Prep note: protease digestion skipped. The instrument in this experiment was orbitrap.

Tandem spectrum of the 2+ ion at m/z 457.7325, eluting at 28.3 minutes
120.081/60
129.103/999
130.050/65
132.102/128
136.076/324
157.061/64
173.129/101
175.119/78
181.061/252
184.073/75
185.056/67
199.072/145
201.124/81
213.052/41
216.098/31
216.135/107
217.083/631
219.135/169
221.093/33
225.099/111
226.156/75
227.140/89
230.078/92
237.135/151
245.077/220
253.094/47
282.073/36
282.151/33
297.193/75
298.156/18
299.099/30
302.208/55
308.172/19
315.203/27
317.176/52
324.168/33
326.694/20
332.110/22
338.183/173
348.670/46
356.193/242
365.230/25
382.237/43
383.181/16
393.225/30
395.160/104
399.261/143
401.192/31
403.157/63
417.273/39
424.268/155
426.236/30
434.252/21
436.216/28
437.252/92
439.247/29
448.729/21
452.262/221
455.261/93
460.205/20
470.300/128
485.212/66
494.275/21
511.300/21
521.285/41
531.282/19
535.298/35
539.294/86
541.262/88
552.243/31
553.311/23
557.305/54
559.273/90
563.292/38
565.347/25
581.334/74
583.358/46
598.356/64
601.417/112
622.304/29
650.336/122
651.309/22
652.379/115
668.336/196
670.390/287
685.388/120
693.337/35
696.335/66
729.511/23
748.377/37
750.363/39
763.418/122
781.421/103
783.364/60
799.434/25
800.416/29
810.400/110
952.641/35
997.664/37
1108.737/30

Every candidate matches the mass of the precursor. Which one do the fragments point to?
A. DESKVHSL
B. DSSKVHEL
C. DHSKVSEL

The answer is A, DESKVHSL. The matched b and y ions number 14 for A, 3 for B and 4 for C.

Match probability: 99%
Fragment matches:
mz,ion
217.083,a2
670.390,y6
356.193,y3
452.262,internal SKVH
245.077,b2
668.336,a6
338.183,y3-H2O
219.135,y2
132.102,y1
652.379,y6-H2O
781.421,y7-H2O
455.261,y4
437.252,y4-H2O
559.273,b5
541.262,b5-H2O
201.124,y2-H2O
297.193,internal SKV-H2O
696.335,b6
783.364,b7
348.670,b6²⁺
583.358,y5
324.168,internal VHS
315.203,internal SKV
365.230,internal KVH
565.347,y5-H2O
799.434,y7
332.110,b3
448.729,prec-H2O²⁺
460.205,b4
326.694,y6-H2O²⁺
531.282,a5
383.181,b7-H2O²⁺